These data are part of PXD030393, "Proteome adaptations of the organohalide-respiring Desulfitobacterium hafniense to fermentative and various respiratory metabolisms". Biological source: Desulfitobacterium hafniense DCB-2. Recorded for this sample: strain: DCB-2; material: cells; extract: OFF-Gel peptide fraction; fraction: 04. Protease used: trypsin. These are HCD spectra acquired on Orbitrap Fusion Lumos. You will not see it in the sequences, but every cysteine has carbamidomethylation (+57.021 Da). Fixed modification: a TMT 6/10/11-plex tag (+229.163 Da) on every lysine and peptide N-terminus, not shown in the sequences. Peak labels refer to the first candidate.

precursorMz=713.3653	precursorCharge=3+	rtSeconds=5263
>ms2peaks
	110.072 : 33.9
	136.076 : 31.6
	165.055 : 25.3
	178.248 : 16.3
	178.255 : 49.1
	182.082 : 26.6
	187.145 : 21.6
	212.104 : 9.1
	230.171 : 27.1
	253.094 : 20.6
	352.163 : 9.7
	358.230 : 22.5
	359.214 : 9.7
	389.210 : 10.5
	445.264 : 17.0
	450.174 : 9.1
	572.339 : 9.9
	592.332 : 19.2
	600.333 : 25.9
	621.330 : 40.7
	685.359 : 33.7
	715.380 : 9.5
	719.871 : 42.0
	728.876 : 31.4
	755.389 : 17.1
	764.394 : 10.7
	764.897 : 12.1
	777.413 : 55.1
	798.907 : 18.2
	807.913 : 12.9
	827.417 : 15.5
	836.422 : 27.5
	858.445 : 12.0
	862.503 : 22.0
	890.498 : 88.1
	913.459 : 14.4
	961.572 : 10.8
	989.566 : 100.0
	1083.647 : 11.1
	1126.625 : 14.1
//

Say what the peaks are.
989.566 → b7
890.498 → b6
777.413 → b5
719.871 → b11-H2O++
621.330 → b9++
110.072 → imm. H
685.359 → b10++
136.076 → imm. Y
728.876 → b11++
836.422 → b14++
230.171 → intact tag
182.082 → y1
358.230 → b1
862.503 → a6
253.094 → int HD
592.332 → b3
798.907 → b13-H2O++
755.389 → b12-H2O++
445.264 → b2
827.417 → b14-H2O++
913.459 → b16-H2O++
1126.625 → b8
807.913 → b13++
764.897 → b12++ 13C
961.572 → a7
764.394 → b12++
352.163 → int VHD

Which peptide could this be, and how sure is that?
QSFQGIVHDQSASGATLY (confidence 0.99)

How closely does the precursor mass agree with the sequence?
Referenced to the computed m/z of 713.3620, the error is +4.6 ppm.

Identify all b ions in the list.
b1, b2, b3, b5, b6, b7, b8, b9, b10, b11, b12, b13 and b14.

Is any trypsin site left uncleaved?
It has none.